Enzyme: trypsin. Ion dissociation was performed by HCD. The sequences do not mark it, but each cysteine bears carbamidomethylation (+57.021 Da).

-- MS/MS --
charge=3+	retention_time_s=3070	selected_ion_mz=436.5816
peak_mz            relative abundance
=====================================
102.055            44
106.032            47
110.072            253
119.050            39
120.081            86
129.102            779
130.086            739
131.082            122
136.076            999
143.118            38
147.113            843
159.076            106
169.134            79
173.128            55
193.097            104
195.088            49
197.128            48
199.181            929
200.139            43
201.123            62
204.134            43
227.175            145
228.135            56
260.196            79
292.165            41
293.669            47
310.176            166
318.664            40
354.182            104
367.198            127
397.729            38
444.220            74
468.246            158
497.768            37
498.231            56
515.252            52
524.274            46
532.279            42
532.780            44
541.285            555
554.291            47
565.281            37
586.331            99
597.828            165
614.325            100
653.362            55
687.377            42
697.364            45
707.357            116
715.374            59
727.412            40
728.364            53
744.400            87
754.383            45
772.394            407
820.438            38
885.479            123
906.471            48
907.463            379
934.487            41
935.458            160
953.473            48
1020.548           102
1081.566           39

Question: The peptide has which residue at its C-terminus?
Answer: Lysine, written K.

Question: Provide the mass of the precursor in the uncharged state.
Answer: 1306.723 Da, i.e. (m/z − 1.00728) × 3.

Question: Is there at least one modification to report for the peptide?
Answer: The answer is no.

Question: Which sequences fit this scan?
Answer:
#1 LLSAERAVTGYK: very strong

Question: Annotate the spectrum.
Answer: 147.113 = y1 | 310.176 = y2 | 367.198 = y3 | 468.246 = y4 | 397.729 = y7²⁺ | 497.768 = y9²⁺ | 1081.566 = y10 | 541.285 = y10²⁺ | 597.828 = y11²⁺ | 227.175 = b2 | 129.102 = y1-H2O | 130.086 = y1-NH3 | 292.165 = y2-H2O | 906.471 = y8-NH3 | 532.279 = y10-H2O²⁺ | 653.362 = b6-NH3 | 199.181 = a2 | 131.082 = int. SA-CO | 159.076 = int. SA | 173.128 = int. LS-CO | 201.123 = int. LS | 444.220 = int. SAER | 102.055 = Imm-E | 136.076 = Imm-Y | 532.780 = y10-H2O²⁺ M+1

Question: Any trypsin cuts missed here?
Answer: Missed after R6; count 1.

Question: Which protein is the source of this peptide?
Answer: Plectin (Plec, Q9QXS1), residues 2911 to 2922.